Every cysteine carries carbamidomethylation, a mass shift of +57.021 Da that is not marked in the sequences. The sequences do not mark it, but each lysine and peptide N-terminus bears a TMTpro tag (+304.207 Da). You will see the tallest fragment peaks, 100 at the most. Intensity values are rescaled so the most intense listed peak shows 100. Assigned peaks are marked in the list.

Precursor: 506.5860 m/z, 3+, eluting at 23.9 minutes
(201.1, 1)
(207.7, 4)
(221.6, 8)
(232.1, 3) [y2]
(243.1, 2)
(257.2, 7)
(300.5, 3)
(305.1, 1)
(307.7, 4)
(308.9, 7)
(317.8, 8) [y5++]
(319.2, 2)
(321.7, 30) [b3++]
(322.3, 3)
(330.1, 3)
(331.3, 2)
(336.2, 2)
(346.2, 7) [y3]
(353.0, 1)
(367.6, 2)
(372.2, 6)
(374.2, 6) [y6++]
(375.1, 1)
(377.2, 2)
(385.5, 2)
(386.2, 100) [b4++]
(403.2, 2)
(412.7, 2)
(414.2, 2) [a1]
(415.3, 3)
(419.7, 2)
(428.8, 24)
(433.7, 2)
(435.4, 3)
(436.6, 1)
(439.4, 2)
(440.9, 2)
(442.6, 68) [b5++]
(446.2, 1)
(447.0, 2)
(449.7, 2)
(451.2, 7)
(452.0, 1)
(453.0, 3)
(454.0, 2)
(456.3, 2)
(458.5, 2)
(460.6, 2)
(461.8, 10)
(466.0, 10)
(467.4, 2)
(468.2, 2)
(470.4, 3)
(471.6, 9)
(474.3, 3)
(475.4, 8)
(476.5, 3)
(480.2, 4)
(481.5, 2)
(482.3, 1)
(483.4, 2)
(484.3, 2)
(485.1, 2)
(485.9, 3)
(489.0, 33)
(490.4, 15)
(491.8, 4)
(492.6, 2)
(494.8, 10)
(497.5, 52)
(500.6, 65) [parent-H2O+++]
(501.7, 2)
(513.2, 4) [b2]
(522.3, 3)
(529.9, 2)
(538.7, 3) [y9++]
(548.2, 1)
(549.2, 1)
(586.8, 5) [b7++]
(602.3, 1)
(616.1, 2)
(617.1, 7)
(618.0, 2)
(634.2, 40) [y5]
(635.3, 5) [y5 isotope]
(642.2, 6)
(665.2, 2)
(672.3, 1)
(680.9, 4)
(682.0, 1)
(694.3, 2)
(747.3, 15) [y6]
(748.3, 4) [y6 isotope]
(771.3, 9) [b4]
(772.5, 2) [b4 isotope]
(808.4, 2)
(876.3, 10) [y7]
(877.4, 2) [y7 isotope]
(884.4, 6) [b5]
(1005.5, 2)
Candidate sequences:
1. HAEEIQCNGR, 98%
Mass error: -1.0 ppm | Share of listed intensity explained: 53% | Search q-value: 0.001 | Stretches of unproven order: Q6-C7, G9-R10

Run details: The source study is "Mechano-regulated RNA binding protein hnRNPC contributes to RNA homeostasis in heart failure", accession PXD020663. Organism of origin: Homo sapiens. The study asks how extracellular matrix remodelling in heart failure changes the RNA-binding protein hnRNPC, its localisation to the sarcomeric Z-disk, and alternative splicing. The proteomics part uses hnRNPC immunoprecipitation and TMT-labelled quantitative proteomics. Protease used: trypsin. These are CID spectra acquired on Orbitrap Fusion Lumos. Fragment tolerance: 0.5 m/z.